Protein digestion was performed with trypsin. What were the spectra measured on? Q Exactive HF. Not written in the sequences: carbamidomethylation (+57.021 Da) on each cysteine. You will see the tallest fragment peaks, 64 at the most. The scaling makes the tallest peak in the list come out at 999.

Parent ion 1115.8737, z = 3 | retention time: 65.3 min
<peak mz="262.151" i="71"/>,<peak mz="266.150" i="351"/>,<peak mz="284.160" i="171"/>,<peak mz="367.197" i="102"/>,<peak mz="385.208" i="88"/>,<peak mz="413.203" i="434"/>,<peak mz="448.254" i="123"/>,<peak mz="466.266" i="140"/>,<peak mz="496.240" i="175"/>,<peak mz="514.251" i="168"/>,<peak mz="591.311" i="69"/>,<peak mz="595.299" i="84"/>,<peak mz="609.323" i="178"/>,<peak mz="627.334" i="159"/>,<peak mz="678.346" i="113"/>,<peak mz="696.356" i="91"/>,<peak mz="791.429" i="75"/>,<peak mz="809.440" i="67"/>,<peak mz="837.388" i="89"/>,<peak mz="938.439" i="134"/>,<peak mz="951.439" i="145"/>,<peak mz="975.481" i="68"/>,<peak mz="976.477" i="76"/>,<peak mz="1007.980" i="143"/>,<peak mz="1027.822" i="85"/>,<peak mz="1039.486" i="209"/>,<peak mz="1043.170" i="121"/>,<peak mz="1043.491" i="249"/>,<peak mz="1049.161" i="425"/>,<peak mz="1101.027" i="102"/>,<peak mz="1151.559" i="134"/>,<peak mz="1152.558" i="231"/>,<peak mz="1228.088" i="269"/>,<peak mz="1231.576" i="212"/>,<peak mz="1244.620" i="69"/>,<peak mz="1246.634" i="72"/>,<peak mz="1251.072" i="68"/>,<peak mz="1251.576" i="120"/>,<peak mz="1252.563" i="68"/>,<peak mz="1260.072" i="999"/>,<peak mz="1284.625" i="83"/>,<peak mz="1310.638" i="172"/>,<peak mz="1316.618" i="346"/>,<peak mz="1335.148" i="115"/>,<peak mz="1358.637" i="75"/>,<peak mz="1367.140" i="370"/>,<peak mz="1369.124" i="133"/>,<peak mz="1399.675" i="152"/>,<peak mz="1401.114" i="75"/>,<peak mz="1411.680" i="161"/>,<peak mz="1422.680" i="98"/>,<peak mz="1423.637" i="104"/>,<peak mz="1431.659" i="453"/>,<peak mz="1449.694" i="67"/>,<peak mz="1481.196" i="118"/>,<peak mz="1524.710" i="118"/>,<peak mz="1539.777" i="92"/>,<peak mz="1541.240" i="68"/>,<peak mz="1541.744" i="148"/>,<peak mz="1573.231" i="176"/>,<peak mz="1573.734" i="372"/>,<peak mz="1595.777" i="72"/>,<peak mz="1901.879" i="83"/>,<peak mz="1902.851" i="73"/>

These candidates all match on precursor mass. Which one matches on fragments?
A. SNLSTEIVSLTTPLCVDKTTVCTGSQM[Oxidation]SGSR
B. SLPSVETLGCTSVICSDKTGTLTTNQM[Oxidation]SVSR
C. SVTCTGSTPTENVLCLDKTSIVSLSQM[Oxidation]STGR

Result: B, SLPSVETLGCTSVICSDKTGTLTTNQM[Oxidation]SVSR. Matched fragment ions of the b and y series: 3 for A, 24 for B and 2 for C.

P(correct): 0.99
Ions assigned:
262.151: y2
266.150: PSV-H2O internal
284.160: PSV internal
367.197: b4-H2O
385.208: b4
413.203: PSVE internal
448.254: y4
466.266: b5-H2O
514.251: PSVET internal
595.299: b6-H2O
627.334: PSVETL internal
696.356: b7-H2O
809.440: b8-H2O
837.388: y7
938.439: y8
951.439: y17^2+
975.481: y9-CH4SO
976.477: y9-CH4SO 13C
1007.980: y18^2+
1039.486: y9
1049.161: y29^3+
1101.027: y20^2+
1151.559: y21^2+
1152.558: y10
1228.088: y23-CH4SO^2+
1231.576: y22^2+
1246.634: y12-CH4SO
1251.072: y23-H2O^2+
1251.576: y23-NH3^2+
1260.072: y23^2+
1284.625: y24-CH4SO^2+
1310.638: y12
1316.618: y24^2+
1335.148: y25-CH4SO^2+
1358.637: y25-NH3^2+
1367.140: y25^2+
1399.675: y26-CH4SO^2+
1411.680: y13
1422.680: y26-H2O^2+
1431.659: y26^2+
1449.694: b27^2+
1481.196: y27^2+
1524.710: y28^2+
1539.777: y14
1541.240: y29-CH4SO^2+
1541.744: y29-CH4SO^2+ 13C
1573.231: y29^2+
1573.734: y29^2+ 13C
1901.879: y17